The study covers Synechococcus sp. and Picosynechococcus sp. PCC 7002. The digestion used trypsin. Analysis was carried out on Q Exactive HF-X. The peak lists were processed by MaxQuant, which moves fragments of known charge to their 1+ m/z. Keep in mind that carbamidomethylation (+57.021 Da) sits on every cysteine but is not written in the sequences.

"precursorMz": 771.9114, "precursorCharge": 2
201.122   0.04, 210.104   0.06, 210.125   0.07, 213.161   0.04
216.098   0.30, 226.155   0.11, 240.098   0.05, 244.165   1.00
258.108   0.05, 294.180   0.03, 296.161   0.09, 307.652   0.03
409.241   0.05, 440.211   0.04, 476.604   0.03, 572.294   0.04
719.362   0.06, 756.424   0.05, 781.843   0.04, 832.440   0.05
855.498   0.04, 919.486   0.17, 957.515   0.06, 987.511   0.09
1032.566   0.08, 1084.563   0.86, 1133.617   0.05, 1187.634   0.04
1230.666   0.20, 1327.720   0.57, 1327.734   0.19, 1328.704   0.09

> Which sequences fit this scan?
1. SQPPTISLFVNDPK: almost certain

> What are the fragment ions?
int IS at 201.12, b2+ at 216.10, y2-H2O+ at 226.16, y2+ at 244.17, int PPT at 296.16, int PPTI at 409.24, y5+ at 572.29, y6+ at 719.36, y7+ at 832.44, y8+ at 919.49, y9+ at 1032.57, y10+ at 1133.62, y11+ at 1230.67, y12+ at 1327.72